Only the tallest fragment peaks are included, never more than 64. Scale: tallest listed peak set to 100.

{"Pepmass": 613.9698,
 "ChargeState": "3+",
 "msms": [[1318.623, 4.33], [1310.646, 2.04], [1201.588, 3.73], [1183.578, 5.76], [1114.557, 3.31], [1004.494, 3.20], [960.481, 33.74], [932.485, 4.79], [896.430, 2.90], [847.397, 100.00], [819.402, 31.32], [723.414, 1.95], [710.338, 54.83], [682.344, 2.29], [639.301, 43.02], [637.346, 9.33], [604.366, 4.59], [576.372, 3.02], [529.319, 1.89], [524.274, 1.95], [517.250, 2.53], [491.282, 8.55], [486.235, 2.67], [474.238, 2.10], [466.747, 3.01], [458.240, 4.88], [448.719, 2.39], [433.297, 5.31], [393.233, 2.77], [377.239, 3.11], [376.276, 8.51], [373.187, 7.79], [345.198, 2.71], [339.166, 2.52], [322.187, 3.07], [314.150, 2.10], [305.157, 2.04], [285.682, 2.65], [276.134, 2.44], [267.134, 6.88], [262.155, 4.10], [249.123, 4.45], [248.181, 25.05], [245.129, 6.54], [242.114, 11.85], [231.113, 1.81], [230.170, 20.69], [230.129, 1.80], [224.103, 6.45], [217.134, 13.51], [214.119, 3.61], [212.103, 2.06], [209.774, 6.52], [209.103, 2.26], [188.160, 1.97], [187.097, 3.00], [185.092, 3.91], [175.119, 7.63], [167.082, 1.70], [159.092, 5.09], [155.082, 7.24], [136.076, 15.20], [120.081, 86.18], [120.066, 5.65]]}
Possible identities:
1. [+229.1629]-YMDAHIPGSPFQFT, secure, 99%
Calculated mass: 1838.8864 Da
Precursor mass error: +0.6 ppm
Share of listed intensity explained: 77%
Backbone bonds with an ion: 10 of 13
Measured neutral mass: 1838.888 Da
Residues the ladder does not order: P7-G8, P10-Q12
Assignments: 120.066 -> y1, 120.081 -> imm F, 136.076 -> imm Y, 155.082 -> internal PG, 167.082 -> internal SP-H2O, 185.092 -> internal SP, 209.103 -> internal AH, 217.134 -> internal PF-CO, 224.103 -> internal PGS-H2O, 230.170 -> tag ion, 242.114 -> internal PGS, 245.129 -> internal PF, 249.123 -> y2-H2O, 267.134 -> y2, 276.134 -> internal FQ, 322.187 -> internal AHI, 339.166 -> internal PGSP, 373.187 -> internal PFQ, 393.233 -> b1, 486.235 -> internal PGSPF, 524.274 -> b2, 639.301 -> b3, 682.344 -> a4, 710.338 -> b4, 819.402 -> a5, 847.397 -> b5, 932.485 -> a6, 960.481 -> b6, 1114.557 -> b8, 1183.578 -> b9-H2O, 1201.588 -> b9

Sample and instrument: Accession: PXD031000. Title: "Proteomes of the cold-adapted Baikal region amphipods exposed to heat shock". Sample details: organism: Eulimnogammarus verrucosus; material: whole body; mixed conditions: heat shock (24.6 °C, 24 h), control 6 °C before and after exposition, pooled reference. The protein sample was treated with trypsin for digestion. Mass spectrometer: Q Exactive. Fragment peaks have been charge-reduced to 1+ wherever their charge could be determined.